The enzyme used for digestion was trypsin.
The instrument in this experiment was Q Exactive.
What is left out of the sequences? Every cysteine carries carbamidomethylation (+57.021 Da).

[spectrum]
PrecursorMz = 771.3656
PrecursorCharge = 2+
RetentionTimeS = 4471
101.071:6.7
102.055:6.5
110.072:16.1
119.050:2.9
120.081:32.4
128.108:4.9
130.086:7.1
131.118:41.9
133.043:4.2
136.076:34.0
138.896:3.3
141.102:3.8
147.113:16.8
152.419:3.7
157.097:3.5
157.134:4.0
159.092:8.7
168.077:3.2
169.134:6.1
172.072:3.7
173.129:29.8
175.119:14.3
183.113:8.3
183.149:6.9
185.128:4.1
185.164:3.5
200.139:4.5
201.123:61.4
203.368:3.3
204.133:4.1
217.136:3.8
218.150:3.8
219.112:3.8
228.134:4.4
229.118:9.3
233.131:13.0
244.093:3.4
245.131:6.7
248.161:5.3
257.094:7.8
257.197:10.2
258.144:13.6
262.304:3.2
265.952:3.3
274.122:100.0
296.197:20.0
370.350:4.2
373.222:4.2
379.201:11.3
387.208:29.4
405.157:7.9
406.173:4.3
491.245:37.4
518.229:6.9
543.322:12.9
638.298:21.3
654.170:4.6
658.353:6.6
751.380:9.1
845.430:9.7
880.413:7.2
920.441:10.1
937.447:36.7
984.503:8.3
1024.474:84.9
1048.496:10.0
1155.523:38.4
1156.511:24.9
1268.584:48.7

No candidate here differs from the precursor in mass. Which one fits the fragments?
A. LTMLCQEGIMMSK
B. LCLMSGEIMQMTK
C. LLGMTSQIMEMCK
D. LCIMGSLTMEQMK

It is B, LCLMSGEIMQMTK. In terms of matched b and y ions, the counts are 1 for A, 12 for B, 2 for C and 7 for D.

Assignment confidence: 0.99
Peak labels: 101.071: immonium Q, 102.055: immonium E, 130.086: y1-NH3, 133.043: immonium C(cam), 147.113: y1, 217.136: LM-CO internal, 245.131: LM internal, 248.161: y2, 274.122: b2, 379.201: y3, 387.208: b3, 638.298: y5, 751.380: y6, 880.413: y7, 937.447: y8, 1024.474: y9, 1155.523: y10, 1268.584: y11